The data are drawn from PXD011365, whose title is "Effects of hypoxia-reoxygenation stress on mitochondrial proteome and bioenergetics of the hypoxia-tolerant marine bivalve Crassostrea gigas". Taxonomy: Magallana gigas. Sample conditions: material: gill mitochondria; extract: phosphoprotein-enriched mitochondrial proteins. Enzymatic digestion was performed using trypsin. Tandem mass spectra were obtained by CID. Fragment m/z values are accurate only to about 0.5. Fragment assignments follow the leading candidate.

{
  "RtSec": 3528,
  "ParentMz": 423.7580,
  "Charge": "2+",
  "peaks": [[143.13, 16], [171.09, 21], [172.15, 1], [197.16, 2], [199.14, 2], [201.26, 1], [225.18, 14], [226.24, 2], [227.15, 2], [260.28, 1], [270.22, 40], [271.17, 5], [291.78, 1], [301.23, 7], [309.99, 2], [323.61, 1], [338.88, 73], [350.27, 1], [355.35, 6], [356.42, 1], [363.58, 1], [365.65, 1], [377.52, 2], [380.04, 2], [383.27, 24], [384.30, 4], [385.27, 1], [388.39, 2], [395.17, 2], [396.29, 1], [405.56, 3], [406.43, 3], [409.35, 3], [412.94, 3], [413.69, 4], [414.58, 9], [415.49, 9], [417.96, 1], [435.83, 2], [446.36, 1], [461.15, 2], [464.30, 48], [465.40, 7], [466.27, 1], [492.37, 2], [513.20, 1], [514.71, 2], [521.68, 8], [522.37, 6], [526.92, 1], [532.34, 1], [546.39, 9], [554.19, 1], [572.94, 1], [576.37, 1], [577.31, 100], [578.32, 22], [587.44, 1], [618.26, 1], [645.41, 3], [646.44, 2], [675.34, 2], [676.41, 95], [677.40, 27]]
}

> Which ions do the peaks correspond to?
301.23 = y3 +PGK; 464.30 = y4 +Y; 577.31 = y5 +I; 676.41 = y6 +V; 338.88 = y6++; 171.09 = b2 +GL; 270.22 = b3 +V; 383.27 = b4 +I; 546.39 = b5 +Y; 143.13 = a2; 355.35 = a4; 414.58 = p-H2O++; 384.30 = b4 M+1; 465.40 = y4 M+1; 578.32 = y5 M+1; 677.40 = y6 M+1

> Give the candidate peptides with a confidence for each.
1. GLVIYPGK (very high)